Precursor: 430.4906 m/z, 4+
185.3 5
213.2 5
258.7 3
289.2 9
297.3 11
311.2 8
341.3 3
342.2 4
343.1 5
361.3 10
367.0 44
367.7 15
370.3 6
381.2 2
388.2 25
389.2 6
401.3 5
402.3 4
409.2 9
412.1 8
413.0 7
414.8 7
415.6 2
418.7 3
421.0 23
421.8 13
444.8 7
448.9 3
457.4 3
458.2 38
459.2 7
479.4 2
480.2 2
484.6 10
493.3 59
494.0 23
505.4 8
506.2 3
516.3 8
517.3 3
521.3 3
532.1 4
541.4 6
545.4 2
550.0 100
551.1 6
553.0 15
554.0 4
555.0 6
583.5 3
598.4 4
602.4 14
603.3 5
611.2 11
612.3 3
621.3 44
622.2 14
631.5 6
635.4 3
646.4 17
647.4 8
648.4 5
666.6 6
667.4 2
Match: RDEGYIEKLVQVNR (prob. 0.99)
Precursor mass error: +12.9 ppm
Backbone bonds with an ion: 8 of 13
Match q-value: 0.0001
Annotated peaks:
289.2 y2
367.0 y9^3
367.7 b6^2
388.2 y3
389.2 y3+i
401.3 b3
458.2 b4
459.2 b4+i
493.3 y8^2
516.3 y4
517.3 y4+i
550.0 y9^2
553.0 b9^2
602.4 b10^2
621.3 b5
622.2 b5+i

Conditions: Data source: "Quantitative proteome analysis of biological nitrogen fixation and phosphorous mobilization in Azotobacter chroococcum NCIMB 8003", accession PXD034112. Sample conditions: organism: Azotobacter chroococcum; strain: NCIMB 8003; material: cells. Peptides were produced with trypsin as the protease. Fragmentation: CID; instrument: Orbitrap Fusion. Expect fragment mass errors of up to 0.5 m/z.